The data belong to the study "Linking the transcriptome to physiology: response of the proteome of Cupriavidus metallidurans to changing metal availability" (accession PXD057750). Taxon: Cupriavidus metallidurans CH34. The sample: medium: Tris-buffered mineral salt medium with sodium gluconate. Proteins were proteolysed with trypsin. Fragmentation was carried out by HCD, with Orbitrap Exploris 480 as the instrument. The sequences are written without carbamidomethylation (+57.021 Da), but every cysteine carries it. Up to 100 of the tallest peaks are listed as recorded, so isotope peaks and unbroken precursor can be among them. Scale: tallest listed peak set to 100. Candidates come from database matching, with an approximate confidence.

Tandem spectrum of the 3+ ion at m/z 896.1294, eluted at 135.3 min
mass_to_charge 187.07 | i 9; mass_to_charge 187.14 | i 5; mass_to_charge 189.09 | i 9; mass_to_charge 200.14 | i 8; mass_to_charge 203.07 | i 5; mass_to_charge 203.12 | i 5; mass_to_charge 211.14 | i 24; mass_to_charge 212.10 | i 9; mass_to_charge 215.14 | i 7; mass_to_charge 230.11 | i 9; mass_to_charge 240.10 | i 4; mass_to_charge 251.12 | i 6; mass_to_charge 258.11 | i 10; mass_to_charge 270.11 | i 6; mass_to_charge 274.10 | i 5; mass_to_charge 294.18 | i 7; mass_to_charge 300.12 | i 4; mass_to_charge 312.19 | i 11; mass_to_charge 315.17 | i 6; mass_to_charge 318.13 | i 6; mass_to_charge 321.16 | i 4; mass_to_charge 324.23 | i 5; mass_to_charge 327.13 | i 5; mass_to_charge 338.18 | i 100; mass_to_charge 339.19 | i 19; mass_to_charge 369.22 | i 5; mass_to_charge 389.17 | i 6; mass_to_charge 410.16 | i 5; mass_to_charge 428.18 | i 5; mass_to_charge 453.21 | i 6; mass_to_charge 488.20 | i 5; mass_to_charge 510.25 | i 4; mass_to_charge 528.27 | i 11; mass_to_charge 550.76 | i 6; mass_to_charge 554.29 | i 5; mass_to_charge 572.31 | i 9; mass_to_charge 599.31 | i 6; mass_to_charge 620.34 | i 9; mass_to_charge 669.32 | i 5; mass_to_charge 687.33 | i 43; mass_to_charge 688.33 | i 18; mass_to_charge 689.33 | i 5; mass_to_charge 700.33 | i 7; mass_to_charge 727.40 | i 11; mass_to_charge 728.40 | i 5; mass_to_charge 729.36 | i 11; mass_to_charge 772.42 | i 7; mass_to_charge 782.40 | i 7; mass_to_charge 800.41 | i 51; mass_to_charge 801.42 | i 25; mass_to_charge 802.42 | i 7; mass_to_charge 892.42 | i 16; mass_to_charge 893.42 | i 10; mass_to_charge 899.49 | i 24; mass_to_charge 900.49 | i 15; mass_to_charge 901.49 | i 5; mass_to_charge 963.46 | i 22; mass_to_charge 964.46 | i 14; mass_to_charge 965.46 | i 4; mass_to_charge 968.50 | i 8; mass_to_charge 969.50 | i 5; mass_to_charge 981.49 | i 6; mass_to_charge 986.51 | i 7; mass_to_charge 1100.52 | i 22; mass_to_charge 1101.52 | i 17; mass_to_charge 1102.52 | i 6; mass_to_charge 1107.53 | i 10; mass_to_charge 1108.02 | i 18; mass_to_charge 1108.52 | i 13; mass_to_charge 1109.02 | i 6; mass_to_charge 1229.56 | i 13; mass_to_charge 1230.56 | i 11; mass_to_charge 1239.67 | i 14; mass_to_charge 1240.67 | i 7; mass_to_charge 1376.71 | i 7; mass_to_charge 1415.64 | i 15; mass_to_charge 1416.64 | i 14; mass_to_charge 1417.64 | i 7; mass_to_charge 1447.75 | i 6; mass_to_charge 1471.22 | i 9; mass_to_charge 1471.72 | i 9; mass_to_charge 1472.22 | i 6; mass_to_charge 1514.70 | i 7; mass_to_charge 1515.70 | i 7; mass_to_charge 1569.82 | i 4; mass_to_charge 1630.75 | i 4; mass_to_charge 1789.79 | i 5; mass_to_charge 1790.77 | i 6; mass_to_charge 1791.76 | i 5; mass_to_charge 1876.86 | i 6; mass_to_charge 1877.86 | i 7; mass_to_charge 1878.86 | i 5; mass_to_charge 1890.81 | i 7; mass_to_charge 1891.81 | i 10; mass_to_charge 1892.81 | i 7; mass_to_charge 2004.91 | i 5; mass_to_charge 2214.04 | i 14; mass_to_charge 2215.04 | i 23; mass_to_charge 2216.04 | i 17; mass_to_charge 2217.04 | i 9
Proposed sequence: FMTLEPGDLIATGTPPGVGMGFKPPR (60%); other (40%)
Measured neutral mass: 2685.366 Da
Annotated peaks: 251.12 [a2]; 369.22 [y3]; 620.34 [y12++]; 1239.67 [y12]; 1240.67 [y12 isotope]; 1569.82 [y16]